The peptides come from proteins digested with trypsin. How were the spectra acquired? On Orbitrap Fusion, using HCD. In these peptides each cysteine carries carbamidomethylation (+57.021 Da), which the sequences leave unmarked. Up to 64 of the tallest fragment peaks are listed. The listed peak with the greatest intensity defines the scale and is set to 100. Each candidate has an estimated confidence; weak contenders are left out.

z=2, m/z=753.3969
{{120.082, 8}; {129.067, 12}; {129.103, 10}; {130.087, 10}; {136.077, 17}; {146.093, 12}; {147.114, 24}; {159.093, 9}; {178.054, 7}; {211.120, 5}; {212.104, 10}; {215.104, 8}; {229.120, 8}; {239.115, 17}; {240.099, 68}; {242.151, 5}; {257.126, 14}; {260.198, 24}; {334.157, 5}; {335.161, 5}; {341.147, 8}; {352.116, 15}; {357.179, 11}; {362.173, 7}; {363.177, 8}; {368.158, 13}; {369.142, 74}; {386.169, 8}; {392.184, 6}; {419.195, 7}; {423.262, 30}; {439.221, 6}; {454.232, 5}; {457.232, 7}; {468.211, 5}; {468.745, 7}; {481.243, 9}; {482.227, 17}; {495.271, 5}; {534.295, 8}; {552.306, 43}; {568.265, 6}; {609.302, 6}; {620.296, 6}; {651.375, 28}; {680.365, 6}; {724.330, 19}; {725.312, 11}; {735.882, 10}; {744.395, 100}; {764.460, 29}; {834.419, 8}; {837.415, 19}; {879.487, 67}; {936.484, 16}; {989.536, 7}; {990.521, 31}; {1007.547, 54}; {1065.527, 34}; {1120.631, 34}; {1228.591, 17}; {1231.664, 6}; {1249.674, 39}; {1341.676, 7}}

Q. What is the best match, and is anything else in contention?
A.
  QQELQDLVEYLK | confident

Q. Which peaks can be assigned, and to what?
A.
147.11,y1
260.20,y2
423.26,y3
552.31,y4
651.38,y5
764.46,y6
879.49,y7
1007.55,y8
1120.63,y9
1249.67,y10
257.13,b2
386.17,b3
129.10,y1-H2O
130.09,y1-NH3
534.30,y4-H2O
989.54,y8-H2O
990.52,y8-NH3
495.27,y8-H2O^2+
1231.66,y10-H2O
680.37,y11-H2O^2+
239.12,b2-H2O
240.10,b2-NH3
368.16,b3-H2O
369.14,b3-NH3
481.24,b4-H2O
482.23,b4-NH3
609.30,b5-H2O
724.33,b6-H2O
725.31,b6-NH3
837.42,b7-H2O
936.48,b8-H2O
1065.53,b9-H2O
1228.59,b10-H2O
1341.68,b11-H2O
744.40,prec-H2O^2+
229.12,internal-DL
242.15,internal-LQ
357.18,internal-LQD
392.18,internal-VEY
457.23,internal-DLVE
136.08,immonium Y

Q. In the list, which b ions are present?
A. b2 and b3.

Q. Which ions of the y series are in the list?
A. y1, y2, y3, y4, y5, y6, y7, y8, y9 and y10.

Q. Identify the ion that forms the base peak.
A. m/z 744.395 represents prec-H2O^2+, namely the whole peptide after loss of water.